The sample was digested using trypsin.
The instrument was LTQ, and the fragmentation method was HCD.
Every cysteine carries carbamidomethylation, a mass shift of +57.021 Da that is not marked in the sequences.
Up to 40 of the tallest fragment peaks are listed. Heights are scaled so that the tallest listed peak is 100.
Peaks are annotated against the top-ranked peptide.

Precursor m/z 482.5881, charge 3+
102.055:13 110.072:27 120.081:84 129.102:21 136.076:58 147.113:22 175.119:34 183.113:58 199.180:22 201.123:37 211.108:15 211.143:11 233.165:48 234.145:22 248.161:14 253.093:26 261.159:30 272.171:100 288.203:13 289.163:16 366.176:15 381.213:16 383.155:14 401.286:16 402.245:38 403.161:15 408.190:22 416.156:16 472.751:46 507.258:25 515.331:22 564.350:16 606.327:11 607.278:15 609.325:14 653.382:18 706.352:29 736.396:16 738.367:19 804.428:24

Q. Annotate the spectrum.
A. 110.072 immonium H | 129.102 y1-H2O | 136.076 immonium Y | 147.113 y1 | 199.180 a2 | 248.161 y2 | 366.176 int LDH | 408.190 y3 | 416.156 int DHY | 507.258 y4 | 606.327 y5 | 804.428 y7

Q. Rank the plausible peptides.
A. LLDHYPTVVCTK
ID confidence: 99%

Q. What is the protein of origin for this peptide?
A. Ribose-phosphate pyrophosphokinase 4 (PRS4, Q680A5), residues 212 to 223 (shared; other genes: 2).

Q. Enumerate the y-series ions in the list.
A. y1, y2, y3, y4, y5 and y7.